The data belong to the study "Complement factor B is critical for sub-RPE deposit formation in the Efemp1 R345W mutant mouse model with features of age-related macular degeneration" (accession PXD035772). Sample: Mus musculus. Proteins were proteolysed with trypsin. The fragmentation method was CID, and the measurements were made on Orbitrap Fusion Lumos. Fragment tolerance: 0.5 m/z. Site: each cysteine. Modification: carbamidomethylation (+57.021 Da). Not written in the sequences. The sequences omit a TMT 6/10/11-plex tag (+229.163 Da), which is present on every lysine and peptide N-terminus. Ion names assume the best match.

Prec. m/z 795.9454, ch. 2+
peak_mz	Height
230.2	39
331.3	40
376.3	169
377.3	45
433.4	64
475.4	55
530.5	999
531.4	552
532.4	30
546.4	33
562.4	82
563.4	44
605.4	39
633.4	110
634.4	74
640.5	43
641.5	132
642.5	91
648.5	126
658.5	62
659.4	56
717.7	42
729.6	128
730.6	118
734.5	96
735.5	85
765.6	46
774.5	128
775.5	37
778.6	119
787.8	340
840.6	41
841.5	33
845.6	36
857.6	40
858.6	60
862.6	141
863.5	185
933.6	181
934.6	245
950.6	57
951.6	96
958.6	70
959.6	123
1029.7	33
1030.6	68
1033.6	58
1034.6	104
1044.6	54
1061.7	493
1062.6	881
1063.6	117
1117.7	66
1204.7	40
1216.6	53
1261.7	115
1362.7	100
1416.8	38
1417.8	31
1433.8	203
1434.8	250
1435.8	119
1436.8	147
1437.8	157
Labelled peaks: 376.3: y1; 433.4: y2; 530.5: y3; 658.5: y4; 729.6: y5; 857.6: y6; 958.6: y7; 1029.7: y8; 331.3: b1; 475.4: b3; 562.4: b4; 633.4: b5; 734.5: b6; 862.6: b7; 933.6: b8; 1061.7: b9; 640.5: y4-H2O; 641.5: y4-NH3; 840.6: y6-NH3; 845.6: b7-NH3; 1044.6: b9-NH3; 605.4: a5; 1033.6: a9; 377.3: y1 M+1
Call: TGSSATQAQPGK 99%
Formula: C61[13C]8H117N17[15N]2O23
Calculated monoisotopic mass: 1589.8779 Da
Bonds covered: 10 of 11
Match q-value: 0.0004
Organism: Mus musculus
Neutral mass: 1589.876 Da